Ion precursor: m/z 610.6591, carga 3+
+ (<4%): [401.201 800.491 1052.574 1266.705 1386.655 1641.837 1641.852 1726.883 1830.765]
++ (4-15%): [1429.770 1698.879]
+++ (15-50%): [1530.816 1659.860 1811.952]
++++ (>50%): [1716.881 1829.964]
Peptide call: LGETYK(hib)DHENIIIAK (0.90)
Theoretical neutral mass: 1828.9571 Da
Share of listed intensity explained: 92%
Bonds covered: 8 of 14
Observed mass: 1828.955 Da
Order not fixed by the main ion series: D7-H8, E9-I11, I12-K15
Marked peaks:
1829.96	p
1716.88	y14
1530.82	y12
1659.86	y13
1429.77	y11
1698.88	y14-H2O
1052.57	y9
1266.71	y10
1641.85	y13-H2O
1386.66	b11
401.20	b4
800.49	y7

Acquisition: Organism: Mus musculus. Experimental condition: material: kidney. Peptides were produced with trypsin as the protease. Instrument | timsTOF Pro. Fragment m/z values are singly charged equivalents where a charge could be assigned, and as recorded otherwise.